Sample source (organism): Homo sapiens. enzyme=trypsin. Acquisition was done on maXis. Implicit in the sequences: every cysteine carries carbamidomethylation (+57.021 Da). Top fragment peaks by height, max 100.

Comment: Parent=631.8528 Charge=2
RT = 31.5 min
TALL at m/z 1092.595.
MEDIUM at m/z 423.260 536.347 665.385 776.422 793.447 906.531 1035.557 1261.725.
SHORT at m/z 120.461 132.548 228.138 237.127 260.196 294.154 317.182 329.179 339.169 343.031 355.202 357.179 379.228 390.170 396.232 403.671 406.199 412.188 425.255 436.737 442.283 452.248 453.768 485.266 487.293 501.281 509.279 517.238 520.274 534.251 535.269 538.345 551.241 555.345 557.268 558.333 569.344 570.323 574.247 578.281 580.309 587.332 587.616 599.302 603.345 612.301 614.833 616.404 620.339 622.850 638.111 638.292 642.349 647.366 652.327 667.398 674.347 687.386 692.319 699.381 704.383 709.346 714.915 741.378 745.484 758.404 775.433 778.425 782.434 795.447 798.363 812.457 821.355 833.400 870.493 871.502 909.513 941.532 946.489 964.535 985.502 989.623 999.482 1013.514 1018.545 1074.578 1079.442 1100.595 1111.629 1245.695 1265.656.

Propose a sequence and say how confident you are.
  GLGELQELYLK - 99%

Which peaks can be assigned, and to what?
b3 = 228.138, y2 = 260.196, b4-H2O = 339.169, b4 = 357.179, internal ELY = 406.199, y3 = 423.260, b5-H2O = 452.248, y7++ = 453.768, y8-H2O++ = 509.279, y4 = 536.347, b6-H2O = 580.309, y10++ = 603.345, precursor-H2O++ = 622.850, y5-H2O = 647.366, y5 = 665.385, b7-H2O = 709.346, y6-H2O = 775.433, y6-NH3 = 776.422, y6 = 793.447, y7 = 906.531, b9-H2O = 985.502, y8-NH3 = 1018.545, y8 = 1035.557, y9-H2O = 1074.578, y9 = 1092.595

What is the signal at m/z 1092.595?
For m/z 1092.595, the assignment is y9: the last 9 residues (GELQELYLK), charge 1+.

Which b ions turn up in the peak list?
b3 and b4.

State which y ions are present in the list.
y2, y3, y4, y5, y6, y7, y8, y9 and y10.

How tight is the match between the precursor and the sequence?
Calc. m/z 631.8532, error -0.6 ppm.